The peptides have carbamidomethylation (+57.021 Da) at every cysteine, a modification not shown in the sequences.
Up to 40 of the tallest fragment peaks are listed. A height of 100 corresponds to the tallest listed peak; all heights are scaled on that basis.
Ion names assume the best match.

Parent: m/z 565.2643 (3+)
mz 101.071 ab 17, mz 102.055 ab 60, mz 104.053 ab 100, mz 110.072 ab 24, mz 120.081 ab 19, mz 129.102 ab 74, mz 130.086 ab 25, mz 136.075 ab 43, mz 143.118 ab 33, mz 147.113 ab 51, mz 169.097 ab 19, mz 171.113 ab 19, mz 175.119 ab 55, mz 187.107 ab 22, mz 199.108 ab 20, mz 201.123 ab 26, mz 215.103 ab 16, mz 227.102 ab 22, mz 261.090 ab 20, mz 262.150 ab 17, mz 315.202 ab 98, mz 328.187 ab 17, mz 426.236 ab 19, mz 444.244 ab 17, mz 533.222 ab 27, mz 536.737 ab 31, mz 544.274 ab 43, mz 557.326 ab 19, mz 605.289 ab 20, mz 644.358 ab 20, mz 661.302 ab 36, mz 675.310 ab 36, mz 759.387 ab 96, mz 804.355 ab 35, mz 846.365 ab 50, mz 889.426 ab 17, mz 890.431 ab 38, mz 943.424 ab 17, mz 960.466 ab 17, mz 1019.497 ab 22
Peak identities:
147.113 → y1 +K
315.202 → y3 +PA
444.244 → y4 +E
557.326 → y5 +I
644.358 → y6 +S
759.387 → y7 +N(+0.98)
890.431 → y8 +M
544.274 → b6
675.310 → b7 +M
804.355 → b8 +E
129.102 → y1-18
130.086 → y1-17
201.123 → y2-17
426.236 → y4-18
169.097 → internal-PA
199.108 → internal-EP-28
227.102 → internal-EP
261.090 → internal-ME
102.055 → E immonium
104.053 → M immonium
Sequence: SGKDGVMEMN(+0.98)SIEPAK
Reliability: 99%
Theoretical neutral mass: 1692.7699 Da | Intensity explained: 62% | Bonds covered: 9 of 15 | Protein match: Solute carrier family 2, facilitated glucose transporter member 3 (SLC2A3, P11169) | Residues: 475-490 | Taxon: Homo sapiens | Measured neutral mass: 1692.771 Da

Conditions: In terms of species, the sample is from Homo sapiens. The sample: material: ejaculated spermatozoa. Enzymatic digestion was performed using trypsin. Precursor fragmentation: HCD.